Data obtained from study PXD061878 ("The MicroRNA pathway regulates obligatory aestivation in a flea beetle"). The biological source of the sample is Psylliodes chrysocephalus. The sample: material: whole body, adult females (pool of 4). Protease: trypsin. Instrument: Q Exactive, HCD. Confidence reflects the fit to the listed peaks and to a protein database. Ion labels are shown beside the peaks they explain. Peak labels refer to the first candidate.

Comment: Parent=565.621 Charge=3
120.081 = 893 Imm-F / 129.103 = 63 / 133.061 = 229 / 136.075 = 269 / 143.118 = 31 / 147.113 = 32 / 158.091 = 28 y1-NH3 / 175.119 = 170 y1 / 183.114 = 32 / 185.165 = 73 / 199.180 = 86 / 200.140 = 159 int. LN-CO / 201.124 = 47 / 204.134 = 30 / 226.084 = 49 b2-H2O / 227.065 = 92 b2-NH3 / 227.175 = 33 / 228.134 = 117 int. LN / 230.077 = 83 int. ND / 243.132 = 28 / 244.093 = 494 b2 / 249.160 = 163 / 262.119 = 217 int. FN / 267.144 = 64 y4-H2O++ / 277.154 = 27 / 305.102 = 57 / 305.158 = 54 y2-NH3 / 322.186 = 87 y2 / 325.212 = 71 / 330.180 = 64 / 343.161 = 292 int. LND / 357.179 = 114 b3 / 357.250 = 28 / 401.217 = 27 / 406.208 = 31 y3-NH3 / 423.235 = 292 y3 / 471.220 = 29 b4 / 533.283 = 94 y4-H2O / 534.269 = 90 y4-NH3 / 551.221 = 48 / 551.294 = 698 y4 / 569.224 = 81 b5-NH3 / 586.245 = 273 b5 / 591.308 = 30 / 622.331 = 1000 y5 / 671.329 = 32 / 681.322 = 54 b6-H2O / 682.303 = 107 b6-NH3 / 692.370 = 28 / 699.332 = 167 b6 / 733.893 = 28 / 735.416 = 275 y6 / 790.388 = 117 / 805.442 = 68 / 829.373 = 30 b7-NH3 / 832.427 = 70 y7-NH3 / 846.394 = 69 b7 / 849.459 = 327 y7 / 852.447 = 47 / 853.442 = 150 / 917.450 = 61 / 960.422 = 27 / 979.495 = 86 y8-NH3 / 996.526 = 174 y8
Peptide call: DQLNDIFNLAQTFR
Chance of being right: 99%
Alternatives: n/a
Mods: none; Explained intensity: 77%; Source protein: Multifunctional protein CAD (PSYICH_LOCUS15365, A0A9P0GNE8); Position in protein: 1941-1954; Taxon: Psylliodes chrysocephalus; Measured neutral mass: 1693.841 Da